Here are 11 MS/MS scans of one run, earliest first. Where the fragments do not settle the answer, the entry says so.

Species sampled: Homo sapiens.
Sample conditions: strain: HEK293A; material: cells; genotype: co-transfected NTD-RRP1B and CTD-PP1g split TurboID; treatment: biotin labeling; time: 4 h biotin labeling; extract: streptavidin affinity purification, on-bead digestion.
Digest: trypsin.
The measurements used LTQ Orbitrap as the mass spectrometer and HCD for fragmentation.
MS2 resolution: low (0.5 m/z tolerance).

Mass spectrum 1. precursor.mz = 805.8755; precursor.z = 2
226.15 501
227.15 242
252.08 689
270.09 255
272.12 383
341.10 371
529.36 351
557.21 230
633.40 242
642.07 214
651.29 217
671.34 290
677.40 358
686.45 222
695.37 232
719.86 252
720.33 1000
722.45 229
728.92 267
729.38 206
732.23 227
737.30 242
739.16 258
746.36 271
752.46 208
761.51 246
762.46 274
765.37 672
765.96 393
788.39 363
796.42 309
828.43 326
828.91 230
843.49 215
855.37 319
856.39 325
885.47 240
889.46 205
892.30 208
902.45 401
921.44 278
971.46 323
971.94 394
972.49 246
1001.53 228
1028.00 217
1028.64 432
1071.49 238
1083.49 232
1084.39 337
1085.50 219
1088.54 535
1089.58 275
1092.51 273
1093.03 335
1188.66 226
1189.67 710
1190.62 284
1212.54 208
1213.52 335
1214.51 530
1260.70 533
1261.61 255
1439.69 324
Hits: unknown
Precursor neutral mass: 1609.736 Da

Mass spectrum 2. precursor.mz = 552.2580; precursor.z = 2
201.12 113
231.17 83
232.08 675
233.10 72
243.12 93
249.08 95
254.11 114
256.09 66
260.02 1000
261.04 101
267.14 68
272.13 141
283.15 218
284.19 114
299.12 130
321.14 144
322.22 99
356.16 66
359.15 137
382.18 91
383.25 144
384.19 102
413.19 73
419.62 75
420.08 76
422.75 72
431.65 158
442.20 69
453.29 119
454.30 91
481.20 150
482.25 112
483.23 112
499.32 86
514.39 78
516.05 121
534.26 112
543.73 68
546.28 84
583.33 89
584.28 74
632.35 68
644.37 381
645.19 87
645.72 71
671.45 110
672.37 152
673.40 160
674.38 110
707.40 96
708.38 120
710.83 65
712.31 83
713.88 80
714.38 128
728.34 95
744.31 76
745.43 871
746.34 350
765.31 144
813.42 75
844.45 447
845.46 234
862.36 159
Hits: unknown
Precursor neutral mass: 1102.501 Da

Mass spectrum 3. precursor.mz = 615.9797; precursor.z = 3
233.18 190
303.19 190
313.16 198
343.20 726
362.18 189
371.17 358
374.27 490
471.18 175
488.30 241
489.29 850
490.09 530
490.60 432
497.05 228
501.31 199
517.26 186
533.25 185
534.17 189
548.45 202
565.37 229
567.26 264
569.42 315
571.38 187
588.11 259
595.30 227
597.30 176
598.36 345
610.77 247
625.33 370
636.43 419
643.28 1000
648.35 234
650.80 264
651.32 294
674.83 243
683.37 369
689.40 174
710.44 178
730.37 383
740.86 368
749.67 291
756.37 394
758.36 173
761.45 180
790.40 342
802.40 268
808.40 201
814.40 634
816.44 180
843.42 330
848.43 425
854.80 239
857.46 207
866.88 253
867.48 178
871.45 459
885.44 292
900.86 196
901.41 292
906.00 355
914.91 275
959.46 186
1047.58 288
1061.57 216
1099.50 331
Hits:
* DHPALNYNIVSGPPSHK: 50%
Precursor neutral mass: 1844.917 Da
Matched peaks:
* 371.17 = y3
* 534.17 = b5
* 565.37 = y5
* 569.42 = b10(2+)
* 648.35 = b6
* 808.40 = y8

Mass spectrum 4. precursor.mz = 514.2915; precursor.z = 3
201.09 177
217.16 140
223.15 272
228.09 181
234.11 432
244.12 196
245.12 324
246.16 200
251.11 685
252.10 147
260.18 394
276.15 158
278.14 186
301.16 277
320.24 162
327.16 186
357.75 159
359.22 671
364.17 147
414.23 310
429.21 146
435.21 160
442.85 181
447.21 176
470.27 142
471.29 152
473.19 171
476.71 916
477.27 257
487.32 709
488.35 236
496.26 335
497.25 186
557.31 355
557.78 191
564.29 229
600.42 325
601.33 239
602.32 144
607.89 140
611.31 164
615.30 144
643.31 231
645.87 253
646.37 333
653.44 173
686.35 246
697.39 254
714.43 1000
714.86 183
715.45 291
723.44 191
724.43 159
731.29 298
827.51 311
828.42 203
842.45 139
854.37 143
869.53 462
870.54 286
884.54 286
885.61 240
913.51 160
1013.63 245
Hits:
* LHYNEGLNIKLAR: 99%
Backbone bonds with an ion: 10 of 12
Precursor neutral mass: 1539.853 Da
Matched peaks:
* 223.15 = a2
* 228.09 = y2-H2O
* 244.12 = y4(2+)
* 246.16 = y2
* 251.11 = b2
* 357.75 = y6(2+) or b6(2+)
* 359.22 = y3
* 442.85 = y8(2+)
* 470.27 = y4-NH3
* 471.29 = b8(2+)
* 476.71 = y12(3+)
* 487.32 = y4
* 488.35 = y4 13C
* 564.29 = y10(2+)
* 600.42 = y5
* 645.87 = y11(2+)
* 714.86 = y12(2+)
* 827.51 = y7
* 828.42 = y7 13C
* 884.54 = y8
* 1013.63 = y9

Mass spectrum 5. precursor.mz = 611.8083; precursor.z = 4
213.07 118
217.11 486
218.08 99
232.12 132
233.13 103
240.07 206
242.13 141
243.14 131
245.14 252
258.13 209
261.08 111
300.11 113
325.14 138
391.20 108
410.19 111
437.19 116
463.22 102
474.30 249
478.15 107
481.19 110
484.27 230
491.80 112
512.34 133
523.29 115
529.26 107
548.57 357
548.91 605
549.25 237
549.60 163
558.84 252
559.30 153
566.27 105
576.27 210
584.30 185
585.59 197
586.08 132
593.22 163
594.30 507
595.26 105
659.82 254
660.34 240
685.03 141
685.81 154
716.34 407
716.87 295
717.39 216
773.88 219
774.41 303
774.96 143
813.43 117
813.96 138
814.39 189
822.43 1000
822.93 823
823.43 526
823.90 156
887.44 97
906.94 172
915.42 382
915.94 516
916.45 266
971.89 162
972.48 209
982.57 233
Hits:
* LMEQLGEPDLSDKDRKDLEGR: 99%
Backbone bonds with an ion: 8 of 20
Precursor neutral mass: 2443.204 Da
Matched peaks:
* 217.11 = a2
* 232.12 = y2
* 245.14 = b2
* 474.30 = y4
* 484.27 = b4-H2O
* 548.91 = y14(3+)
* 659.82 = y11(2+)
* 716.34 = y12(2+)
* 773.88 = y13(2+)
* 822.43 = y14(2+)
* 915.94 = y16(2+)

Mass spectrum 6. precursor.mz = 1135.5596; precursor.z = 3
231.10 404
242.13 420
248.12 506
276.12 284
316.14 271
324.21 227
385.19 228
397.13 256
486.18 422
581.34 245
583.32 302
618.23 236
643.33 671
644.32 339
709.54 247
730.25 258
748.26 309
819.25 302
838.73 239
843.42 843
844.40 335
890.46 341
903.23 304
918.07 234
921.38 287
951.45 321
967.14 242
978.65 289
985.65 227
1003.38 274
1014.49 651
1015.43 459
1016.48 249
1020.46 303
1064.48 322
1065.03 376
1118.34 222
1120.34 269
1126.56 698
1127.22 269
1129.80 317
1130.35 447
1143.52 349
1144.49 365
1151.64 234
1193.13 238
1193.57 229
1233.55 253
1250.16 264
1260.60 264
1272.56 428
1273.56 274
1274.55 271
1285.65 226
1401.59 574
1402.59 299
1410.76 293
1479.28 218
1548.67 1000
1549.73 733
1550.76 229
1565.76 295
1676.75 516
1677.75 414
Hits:
* QFSSADEAALKEPIIKKFEEEGNPYYSSAR: 90%
Backbone bonds with an ion: 13 of 29
Precursor neutral mass: 3403.657 Da
Matched peaks:
* 248.12 = a2
* 276.12 = b2
* 316.14 = y3-NH3
* 583.32 = y5
* 618.23 = b6-H2O
* 748.26 = b7-NH3
* 843.42 = y7
* 844.40 = y7 13C
* 903.23 = y15(2+)
* 1003.38 = b10-NH3
* 1014.49 = y9
* 1015.43 = y9 13C
* 1020.46 = b10
* 1065.03 = y18(2+)
* 1129.80 = precursor-H2O(3+)
* 1143.52 = y10
* 1193.13 = y20(2+)
* 1260.60 = b12-NH3
* 1272.56 = y11
* 1273.56 = y11 13C
* 1285.65 = y22(2+)
* 1401.59 = y12
* 1402.59 = y12 13C
* 1548.67 = y13
* 1549.73 = y13 13C
* 1565.76 = y28(2+)
* 1676.75 = y14
* 1677.75 = y14 13C

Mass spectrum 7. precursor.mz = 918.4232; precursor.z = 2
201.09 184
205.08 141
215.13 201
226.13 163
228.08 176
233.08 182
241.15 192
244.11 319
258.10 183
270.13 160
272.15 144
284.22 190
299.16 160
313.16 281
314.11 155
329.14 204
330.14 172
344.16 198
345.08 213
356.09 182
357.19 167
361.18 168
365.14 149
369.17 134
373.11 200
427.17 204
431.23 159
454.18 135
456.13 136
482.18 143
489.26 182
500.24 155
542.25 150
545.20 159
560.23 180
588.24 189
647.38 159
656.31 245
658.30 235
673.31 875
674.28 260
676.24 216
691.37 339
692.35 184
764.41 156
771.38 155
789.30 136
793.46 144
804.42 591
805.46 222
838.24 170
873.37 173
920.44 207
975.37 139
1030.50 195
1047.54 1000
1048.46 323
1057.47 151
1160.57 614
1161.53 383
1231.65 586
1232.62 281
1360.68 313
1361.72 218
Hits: no reliable match
Precursor neutral mass: 1834.832 Da

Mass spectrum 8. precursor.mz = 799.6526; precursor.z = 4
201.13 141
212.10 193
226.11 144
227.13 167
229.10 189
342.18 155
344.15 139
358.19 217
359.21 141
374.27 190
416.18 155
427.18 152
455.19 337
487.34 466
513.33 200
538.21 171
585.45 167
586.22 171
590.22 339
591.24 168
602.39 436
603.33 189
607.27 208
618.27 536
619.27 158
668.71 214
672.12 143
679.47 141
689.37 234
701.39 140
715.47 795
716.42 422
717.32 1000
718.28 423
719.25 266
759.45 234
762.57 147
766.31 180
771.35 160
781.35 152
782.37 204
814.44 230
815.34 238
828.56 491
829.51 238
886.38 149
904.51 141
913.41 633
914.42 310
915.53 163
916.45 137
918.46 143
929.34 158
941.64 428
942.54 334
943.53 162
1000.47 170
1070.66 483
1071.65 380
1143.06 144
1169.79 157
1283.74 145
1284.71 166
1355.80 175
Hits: unassigned
Precursor neutral mass: 3194.581 Da

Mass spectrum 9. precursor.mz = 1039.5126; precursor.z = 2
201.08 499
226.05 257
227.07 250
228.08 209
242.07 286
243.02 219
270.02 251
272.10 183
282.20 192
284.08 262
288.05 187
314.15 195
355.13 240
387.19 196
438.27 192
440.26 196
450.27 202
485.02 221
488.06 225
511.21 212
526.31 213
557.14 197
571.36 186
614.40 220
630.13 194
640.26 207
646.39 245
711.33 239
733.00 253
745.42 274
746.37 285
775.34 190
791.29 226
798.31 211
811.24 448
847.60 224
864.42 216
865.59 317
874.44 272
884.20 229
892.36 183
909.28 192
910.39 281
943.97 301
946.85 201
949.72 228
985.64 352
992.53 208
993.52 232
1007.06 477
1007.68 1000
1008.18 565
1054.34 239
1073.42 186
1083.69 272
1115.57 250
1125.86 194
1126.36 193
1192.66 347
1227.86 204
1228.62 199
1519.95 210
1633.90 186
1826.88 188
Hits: no peptide assigned
Precursor neutral mass: 2077.011 Da

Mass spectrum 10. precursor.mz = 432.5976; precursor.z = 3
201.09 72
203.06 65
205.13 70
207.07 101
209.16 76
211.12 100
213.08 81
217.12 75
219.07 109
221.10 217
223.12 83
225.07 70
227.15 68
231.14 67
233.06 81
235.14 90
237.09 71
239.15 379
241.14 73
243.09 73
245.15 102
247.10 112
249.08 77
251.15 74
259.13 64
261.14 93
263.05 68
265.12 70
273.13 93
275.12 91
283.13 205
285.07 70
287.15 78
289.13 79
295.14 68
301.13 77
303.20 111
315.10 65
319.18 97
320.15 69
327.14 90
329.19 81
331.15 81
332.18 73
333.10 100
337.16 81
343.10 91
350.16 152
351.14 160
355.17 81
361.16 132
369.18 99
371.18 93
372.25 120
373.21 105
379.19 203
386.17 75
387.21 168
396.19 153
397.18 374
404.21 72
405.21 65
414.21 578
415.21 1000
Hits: unknown
Precursor neutral mass: 1294.771 Da

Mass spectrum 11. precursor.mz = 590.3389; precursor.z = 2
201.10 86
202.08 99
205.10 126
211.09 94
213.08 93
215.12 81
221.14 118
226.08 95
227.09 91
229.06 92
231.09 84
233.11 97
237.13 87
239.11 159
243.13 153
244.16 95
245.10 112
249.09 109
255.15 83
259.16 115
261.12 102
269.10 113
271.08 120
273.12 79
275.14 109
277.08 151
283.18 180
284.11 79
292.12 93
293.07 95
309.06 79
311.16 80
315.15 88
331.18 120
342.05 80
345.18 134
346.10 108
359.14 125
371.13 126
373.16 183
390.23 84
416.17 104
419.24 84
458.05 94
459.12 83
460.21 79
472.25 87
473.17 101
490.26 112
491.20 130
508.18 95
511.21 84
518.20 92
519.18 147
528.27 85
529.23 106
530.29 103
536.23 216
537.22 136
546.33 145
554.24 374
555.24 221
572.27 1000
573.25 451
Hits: unassigned
Precursor neutral mass: 1178.663 Da